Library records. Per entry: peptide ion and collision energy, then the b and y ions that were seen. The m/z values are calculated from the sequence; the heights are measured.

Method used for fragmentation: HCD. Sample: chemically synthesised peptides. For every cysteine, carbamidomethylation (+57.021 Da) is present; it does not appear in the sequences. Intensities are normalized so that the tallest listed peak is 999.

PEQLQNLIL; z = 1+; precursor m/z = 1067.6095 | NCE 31
{227.10, 240}[b2]  {355.16, 999}[b3]  {468.25, 470}[b4]  {596.30, 440}[b5]  {710.35, 500}[b6]  {823.43, 669}[b7]
{936.51, 120}[b8]

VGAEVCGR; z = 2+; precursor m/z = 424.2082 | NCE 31
{157.10, 320}[b2]  {175.12, 50}[y1]  {228.13, 80}[b3]  {232.14, 80}[y2]  {246.12, 20}[y4^2]  {357.18, 50}[b4]
{392.17, 220}[y3]  {491.24, 400}[y4]  {620.28, 310}[y5]  {691.32, 310}[y6]  {748.34, 999}[y7]

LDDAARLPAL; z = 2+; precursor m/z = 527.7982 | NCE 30
{132.10, 450}[y1]  {203.14, 80}[y2]  {229.12, 519}[b2]  {300.19, 430}[y3]  {344.15, 230}[b3]  {378.21, 90}[b7^2]
{413.28, 70}[y4]  {415.18, 60}[b4]  {426.73, 70}[b8^2]  {462.25, 70}[b9^2]  {471.26, 60}[y9^2]  {569.38, 170}[y5]
{640.41, 460}[y6]  {642.32, 250}[b6]  {711.45, 380}[y7]  {755.40, 410}[b7]  {826.48, 999}[y8]  {923.49, 250}[b9]
{941.51, 589}[y9]

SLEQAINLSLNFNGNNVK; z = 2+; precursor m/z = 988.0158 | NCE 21
{147.11, 130}[y1]  {201.12, 70}[b2]  {246.18, 100}[y2]  {330.17, 80}[b3]  {360.22, 80}[y3]  {458.22, 150}[b4]
{474.27, 50}[y4]  {529.26, 529}[b5]  {531.29, 230}[y5]  {642.35, 490}[b6]  {645.33, 250}[y6]  {756.39, 210}[b7]
{759.41, 10}[y14^2]  {792.40, 220}[y7]  {823.44, 170}[y15^2]  {869.47, 559}[b8]  {887.96, 150}[y16^2]  {906.44, 559}[y8]
{956.50, 140}[b9]  {1019.53, 320}[y9]  {1069.59, 80}[b10]  {1106.56, 999}[y10]  {1183.63, 60}[b11]  {1219.64, 330}[y11]
{1330.70, 90}[b12]  {1333.69, 829}[y12]  {1444.74, 40}[b13]  {1446.77, 310}[y13]  {1501.76, 20}[b14]  {1517.81, 150}[y14]
{1615.81, 20}[b15]  {1645.87, 20}[y15]  {1729.85, 20}[b16]  {1828.92, 50}[b17]

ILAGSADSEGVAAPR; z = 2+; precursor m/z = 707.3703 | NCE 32
{175.12, 50}[y1]  {227.18, 919}[b2]  {272.17, 340}[y2]  {298.21, 120}[b3]  {343.21, 220}[y3]  {355.23, 30}[b4]
{414.25, 330}[y4]  {442.27, 20}[b5]  {513.30, 80}[b6]  {558.77, 10}[y12^2]  {570.34, 430}[y6]  {594.29, 50}[y13^2]
{650.83, 40}[y14^2]  {699.38, 160}[y7]  {786.41, 460}[y8]  {901.44, 470}[y9]  {972.47, 330}[y10]  {1059.51, 210}[y11]
{1116.53, 549}[y12]  {1187.57, 999}[y13]  {1300.65, 60}[y14]

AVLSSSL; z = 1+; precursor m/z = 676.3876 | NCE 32
{132.10, 50}[y1]  {171.11, 999}[b2]  {219.13, 629}[y2]  {284.20, 779}[b3]  {306.17, 220}[y3]  {371.23, 400}[b4]
{393.20, 230}[y4]  {458.26, 70}[b5]  {506.28, 170}[y5]

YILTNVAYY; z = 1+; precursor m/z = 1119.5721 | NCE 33
{182.08, 60}[y1]  {277.15, 999}[b2]  {345.14, 180}[y2]  {390.24, 290}[b3]  {416.18, 30}[y3]  {491.29, 210}[b4]
{605.33, 140}[b5]  {704.40, 430}[b6]  {775.43, 130}[b7]

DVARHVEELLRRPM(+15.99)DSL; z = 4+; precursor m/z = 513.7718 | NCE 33
{110.07, 101}[imm H]  {132.10, 232}[y1]  {215.10, 130}[b2]  {219.13, 58}[y2]  {286.14, 14}[b3]  {290.15, 232}[b5^2]
{339.69, 72}[b6^2]  {404.21, 72}[b7^2]  {442.24, 130}[b4]  {468.73, 72}[b8^2]  {491.93, 14}[y12^3]  {492.28, 58}[b12^3]
{502.27, 43}[y8^2]  {525.27, 29}[b9^2]  {537.62, 43}[y13^3]  {558.81, 72}[y9^2]  {573.64, 29}[b14^3]  {579.30, 434}[b5]
{589.65, 43}[y14^3]  {611.98, 58}[b15^3]  {613.33, 999}[y15^3]  {623.33, 159}[y10^2]  {641.00, 43}[b16^3]  {646.35, 58}[y16^3]
{687.86, 304}[y11^2]  {737.39, 87}[y12^2]

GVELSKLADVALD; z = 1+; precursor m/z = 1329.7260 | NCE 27
{286.14, 220}[b3]  {399.22, 170}[b4]  {486.26, 170}[b5]  {614.35, 310}[b6]  {727.43, 629}[b7]  {798.47, 609}[b8]
{913.50, 629}[b9]  {931.51, 130}[y9]  {1012.57, 999}[b10]  {1083.60, 609}[b11]  {1196.69, 719}[b12]

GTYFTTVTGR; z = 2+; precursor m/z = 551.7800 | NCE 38
{159.08, 70}[b2]  {175.12, 90}[y1]  {232.14, 70}[y2]  {322.14, 40}[b3]  {333.19, 190}[y3]  {432.26, 220}[y4]
{533.30, 450}[y5]  {634.35, 999}[y6]  {781.42, 729}[y7]  {944.48, 190}[y8]